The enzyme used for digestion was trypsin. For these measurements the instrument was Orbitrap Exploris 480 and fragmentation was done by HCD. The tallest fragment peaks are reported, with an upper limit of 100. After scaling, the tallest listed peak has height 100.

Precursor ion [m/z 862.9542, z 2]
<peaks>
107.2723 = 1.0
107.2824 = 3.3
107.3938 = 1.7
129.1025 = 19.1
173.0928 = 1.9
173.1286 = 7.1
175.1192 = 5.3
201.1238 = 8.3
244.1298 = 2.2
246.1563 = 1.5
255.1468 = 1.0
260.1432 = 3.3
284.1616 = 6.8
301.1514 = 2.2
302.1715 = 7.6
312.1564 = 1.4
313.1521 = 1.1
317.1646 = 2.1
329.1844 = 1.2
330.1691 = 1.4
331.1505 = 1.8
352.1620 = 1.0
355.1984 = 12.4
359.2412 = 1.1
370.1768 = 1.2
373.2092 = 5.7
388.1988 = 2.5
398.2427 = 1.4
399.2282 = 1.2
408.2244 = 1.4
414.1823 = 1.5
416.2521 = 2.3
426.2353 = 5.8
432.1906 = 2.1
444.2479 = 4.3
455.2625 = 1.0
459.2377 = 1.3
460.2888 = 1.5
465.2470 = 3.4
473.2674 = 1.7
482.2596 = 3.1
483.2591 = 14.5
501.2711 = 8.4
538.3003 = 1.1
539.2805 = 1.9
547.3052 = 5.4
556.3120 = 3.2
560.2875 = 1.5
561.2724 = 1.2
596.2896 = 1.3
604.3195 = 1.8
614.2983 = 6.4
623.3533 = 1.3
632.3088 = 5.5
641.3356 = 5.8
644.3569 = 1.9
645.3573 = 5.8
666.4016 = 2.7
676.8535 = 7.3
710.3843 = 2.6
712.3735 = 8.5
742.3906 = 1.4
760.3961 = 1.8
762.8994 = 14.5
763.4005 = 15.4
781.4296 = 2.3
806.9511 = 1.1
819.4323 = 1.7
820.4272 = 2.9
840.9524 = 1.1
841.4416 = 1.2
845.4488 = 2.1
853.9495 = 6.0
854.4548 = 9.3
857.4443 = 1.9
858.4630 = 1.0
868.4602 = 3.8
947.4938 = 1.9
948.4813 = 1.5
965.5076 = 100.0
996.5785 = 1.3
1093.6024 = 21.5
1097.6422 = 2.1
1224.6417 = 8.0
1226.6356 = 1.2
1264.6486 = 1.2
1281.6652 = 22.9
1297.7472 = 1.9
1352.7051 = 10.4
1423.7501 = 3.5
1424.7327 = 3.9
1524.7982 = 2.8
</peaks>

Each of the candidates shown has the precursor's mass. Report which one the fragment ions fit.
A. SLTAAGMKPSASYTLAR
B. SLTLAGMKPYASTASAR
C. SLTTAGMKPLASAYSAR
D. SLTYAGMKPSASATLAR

Select A (SLTAAGMKPSASYTLAR). The b and y ions that match come to 28 for A, 9 for B, 9 for C and 11 for D.

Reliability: secure, 99%
Marked peaks:
mz,ion
175.1192,y1
246.1563,y2
359.2412,y3
460.2888,y4
623.3533,y5
710.3843,y6
781.4296,y7
868.4602,y8
965.5076,y9
483.2591,y9²⁺
1093.6024,y10
547.3052,y10²⁺
1224.6417,y11
1281.6652,y12
641.3356,y12²⁺
1352.7051,y13
676.8535,y13²⁺
1423.7501,y14
712.3735,y14²⁺
1524.7982,y15
762.8994,y15²⁺
819.4323,y16²⁺
201.1238,b2
302.1715,b3
373.2092,b4
444.2479,b5
501.2711,b6
632.3088,b7
947.4938,y9-H2O
948.4813,y9-NH3
538.3003,y10-H2O²⁺
1264.6486,y12-NH3
284.1616,b3-H2O
355.1984,b4-H2O
426.2353,b5-H2O
614.2983,b7-H2O
742.3906,b8-H2O
173.1286,a2
416.2521,a5
853.9495,prec-H2O²⁺
173.0928,int TA
244.1298,int TAA
260.1432,int MK
301.1514,int TAAG
317.1646,int GMK
763.4005,y15²⁺ 13C
854.4548,prec-H2O²⁺ 13C